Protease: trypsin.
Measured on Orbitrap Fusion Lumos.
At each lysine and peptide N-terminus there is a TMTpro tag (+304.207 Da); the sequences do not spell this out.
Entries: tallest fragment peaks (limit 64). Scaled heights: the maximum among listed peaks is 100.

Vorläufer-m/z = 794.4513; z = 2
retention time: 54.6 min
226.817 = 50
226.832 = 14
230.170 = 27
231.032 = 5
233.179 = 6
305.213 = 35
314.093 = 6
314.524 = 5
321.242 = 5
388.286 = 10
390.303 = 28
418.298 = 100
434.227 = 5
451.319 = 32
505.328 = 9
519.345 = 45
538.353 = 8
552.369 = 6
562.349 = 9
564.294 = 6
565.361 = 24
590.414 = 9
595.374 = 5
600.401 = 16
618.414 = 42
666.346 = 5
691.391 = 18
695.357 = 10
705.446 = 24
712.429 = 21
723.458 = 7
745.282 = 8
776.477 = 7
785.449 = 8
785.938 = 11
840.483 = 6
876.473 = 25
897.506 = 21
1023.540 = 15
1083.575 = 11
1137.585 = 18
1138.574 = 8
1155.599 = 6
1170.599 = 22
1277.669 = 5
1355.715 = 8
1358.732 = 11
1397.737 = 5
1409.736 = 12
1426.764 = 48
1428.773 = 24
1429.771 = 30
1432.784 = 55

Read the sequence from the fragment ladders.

The precursor is at m/z 794.4513, its charge is 2+, and its neutral mass is 1586.888 Da.

From a start of water plus a proton (19.018), the y ions read from the C-terminal end:
y1 451.319: +432.301 = K(+304.21)
y2 565.361: +114.042 = N
y3 712.429: +147.068 = F
y4 840.483: +128.054 = Q
y5 897.506: +57.023 = G
y? 1083.575: +186.069 = tentatively W, or A + D, or E + G, order unknown
y? 1170.599: +87.024 = S
The gap from the last y ion to the whole peptide (MH+) is 417.30, which corresponds to L/I with the terminal +304.21

Take a proton (1.007) as the start and read the b series from the N-terminus:
b1 418.298: +417.291 = L/I with the terminal +304.21
b2 505.328: +87.030 = S
b3 562.349: +57.021 = G
b4 691.391: +129.042 = E
b6 876.473: +185.082 = tentatively A + N, or G + Q, order unknown
b7 1023.540: +147.067 = F
b8 1137.585: +114.045 = N
From: last b ion; to: whole peptide (MH+ - H2O); difference: 432.30 = K(+304.21)

The spectrum is assigned to LSGEGQFNK, calculated mass 1586.891 Da. The masses do not tell L from I, so that choice is not read from the ladders.

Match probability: 99%
Peak assignments:
418.298,b1+
305.213,whole tag
451.319,y1+
390.303,a1+
876.473,b6+
565.361,y2+
1170.599,y8+
712.429,y3+
897.506,y5+
1137.585,b8+
691.391,b4+
1023.540,b7+
1083.575,y7+
785.938,p-NH3++
562.349,b3+
505.328,b2+
785.449,p-H2O++
840.483,y4+